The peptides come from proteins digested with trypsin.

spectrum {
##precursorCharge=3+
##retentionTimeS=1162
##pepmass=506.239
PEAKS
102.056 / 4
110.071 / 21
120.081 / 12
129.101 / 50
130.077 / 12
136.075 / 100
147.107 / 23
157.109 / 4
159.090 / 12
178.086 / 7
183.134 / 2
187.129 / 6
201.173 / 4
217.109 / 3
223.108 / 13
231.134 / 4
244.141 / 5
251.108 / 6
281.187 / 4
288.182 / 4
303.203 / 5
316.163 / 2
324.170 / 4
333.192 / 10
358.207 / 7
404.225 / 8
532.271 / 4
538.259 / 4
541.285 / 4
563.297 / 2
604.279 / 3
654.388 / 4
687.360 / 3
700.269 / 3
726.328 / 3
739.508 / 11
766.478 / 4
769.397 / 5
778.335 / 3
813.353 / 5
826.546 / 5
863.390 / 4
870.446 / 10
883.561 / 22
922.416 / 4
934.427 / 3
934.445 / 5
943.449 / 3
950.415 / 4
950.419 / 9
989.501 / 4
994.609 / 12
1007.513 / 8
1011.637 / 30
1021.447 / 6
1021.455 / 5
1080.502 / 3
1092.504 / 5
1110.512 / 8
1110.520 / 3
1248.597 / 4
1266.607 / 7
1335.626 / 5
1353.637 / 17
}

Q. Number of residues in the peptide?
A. Residue count: 13.

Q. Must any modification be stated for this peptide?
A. No.

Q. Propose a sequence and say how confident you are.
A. YSGVCHTDLHAWK, 0.99

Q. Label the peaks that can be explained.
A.
136.075 Y immonium
129.101 y1-H2O
110.071 H immonium
1353.637 y12
223.108 a2
159.090 W immonium
333.192 y2
870.446 y7
1007.513 y8
1110.512 y9
404.225 y3
1266.607 y11
1092.504 y9-H2O
1335.626 y12-H2O
769.397 y6
541.285 y4
989.501 y8-H2O
1248.597 y11-H2O
316.163 y2-NH3
Probable second peptide in the scan: KGSPLLIGVK/2 at m/z 506.33, with y3 303.203, y7 739.508, b8 766.478, y9 883.561